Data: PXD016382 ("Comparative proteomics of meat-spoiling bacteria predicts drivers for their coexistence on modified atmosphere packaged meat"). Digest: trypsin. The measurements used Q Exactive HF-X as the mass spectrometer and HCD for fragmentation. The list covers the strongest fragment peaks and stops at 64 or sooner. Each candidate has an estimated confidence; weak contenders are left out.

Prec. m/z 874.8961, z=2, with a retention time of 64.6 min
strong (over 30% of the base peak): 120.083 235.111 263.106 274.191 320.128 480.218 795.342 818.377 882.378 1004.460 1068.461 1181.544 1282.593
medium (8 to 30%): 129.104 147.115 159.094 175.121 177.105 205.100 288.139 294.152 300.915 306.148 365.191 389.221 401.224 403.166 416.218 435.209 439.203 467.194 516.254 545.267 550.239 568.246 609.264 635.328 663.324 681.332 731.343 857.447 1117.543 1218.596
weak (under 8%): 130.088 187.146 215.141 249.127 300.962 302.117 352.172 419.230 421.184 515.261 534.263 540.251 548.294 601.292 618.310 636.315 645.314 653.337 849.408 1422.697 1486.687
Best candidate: DFGFTLWSWEDAM[Oxidation]K (99%)
Formula: C82H109N17O24S
Monoisotopic mass: 1747.7552 Da
Precursor error: +12.8 ppm
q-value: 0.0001
Residues whose order the peaks leave open: D1-F2
Annotated peaks: 120.08 immonium F | 129.10 y1-H2O | 130.09 y1-NH3 | 147.12 y1 | 159.09 immonium W | 177.11 FG-CO internal | 187.15 TL-CO internal | 205.10 FG internal | 215.14 TL internal | 235.11 a2 | 249.13 FT internal | 263.11 b2 | 288.14 GFT-H2O internal | 294.15 y2 | 302.12 b3-H2O | 306.15 GFT internal | 320.13 b3 | 352.17 FGF internal | 365.19 y3 | 401.22 TLW internal | 403.17 SWE internal | 416.22 y4-CH4SO | 439.20 a4 | 467.19 b4 | 480.22 y4 | 540.25 a5 | 545.27 y5-CH4SO | 548.29 FTLW internal | 550.24 b5-H2O | 568.25 b5 | 609.26 y5 | 653.34 a6 | 663.32 b6-H2O | 681.33 b6 | 731.34 y6-CH4SO | 795.34 y6 | 818.38 y7-CH4SO | 849.41 b7-H2O | 882.38 y7 | 1004.46 y8-CH4SO | 1068.46 y8 | 1117.54 y9-CH4SO | 1181.54 y9 | 1218.60 y10-CH4SO | 1282.59 y10 | 1422.70 y12-CH4SO | 1486.69 y12